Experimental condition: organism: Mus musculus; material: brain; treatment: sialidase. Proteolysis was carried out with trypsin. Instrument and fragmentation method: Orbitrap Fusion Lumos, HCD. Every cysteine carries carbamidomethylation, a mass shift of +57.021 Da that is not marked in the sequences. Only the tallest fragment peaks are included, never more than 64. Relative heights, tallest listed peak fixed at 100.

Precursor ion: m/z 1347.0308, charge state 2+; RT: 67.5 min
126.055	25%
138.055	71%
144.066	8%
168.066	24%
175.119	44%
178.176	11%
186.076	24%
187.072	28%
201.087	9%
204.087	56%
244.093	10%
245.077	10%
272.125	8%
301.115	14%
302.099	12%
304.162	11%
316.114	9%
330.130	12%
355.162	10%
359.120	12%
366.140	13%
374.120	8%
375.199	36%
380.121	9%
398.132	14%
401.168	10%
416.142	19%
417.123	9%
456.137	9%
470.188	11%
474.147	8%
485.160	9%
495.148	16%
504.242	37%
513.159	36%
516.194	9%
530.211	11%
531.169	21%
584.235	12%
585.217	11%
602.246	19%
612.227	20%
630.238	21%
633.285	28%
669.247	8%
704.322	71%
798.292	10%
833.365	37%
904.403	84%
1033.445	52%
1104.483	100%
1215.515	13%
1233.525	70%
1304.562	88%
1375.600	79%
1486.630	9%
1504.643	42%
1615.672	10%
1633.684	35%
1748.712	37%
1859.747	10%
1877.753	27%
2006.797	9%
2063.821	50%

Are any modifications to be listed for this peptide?
The answer is no.

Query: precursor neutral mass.
Result 2692.047 Da; calc: (m/z − 1.00728) × 2.

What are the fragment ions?
y10 = 1104.483, y12 = 1304.562, y8 = 904.403, y13 = 1375.600, y6 = 704.322, y11 = 1233.525, y9 = 1033.445, y19 = 2063.821, y1 = 175.119, y14 = 1504.643, y7 = 833.365, y4 = 504.242, y16 = 1748.712, b6-H2O = 513.159, y3 = 375.199, y15 = 1633.684, int. GE = 187.072, y5 = 633.285, y17 = 1877.753, b7 = 630.238, b6 = 531.169, b7-H2O = 612.227, b5 = 416.142, a7 = 602.246, b4 = 301.115, b5-H2O = 398.132, y11-H2O = 1215.515, int. DDV = 330.130, int. GED = 302.099, int. GGED = 359.120, y2 = 304.162, int. GGE = 244.093, y15-H2O = 1615.672, int. DVGE = 401.168, b9-H2O = 798.292, int. ED = 245.077, y17-H2O = 1859.747, int. GEDD = 417.123, y18 = 2006.797, y14-H2O = 1486.630, int. GEE = 316.114, int. EA = 201.087, int. DVG = 272.125, int. EED = 374.120, b8-H2O = 669.247

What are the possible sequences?
GGGEDDVGEEDEEAAEAEAEAEEAER 0.99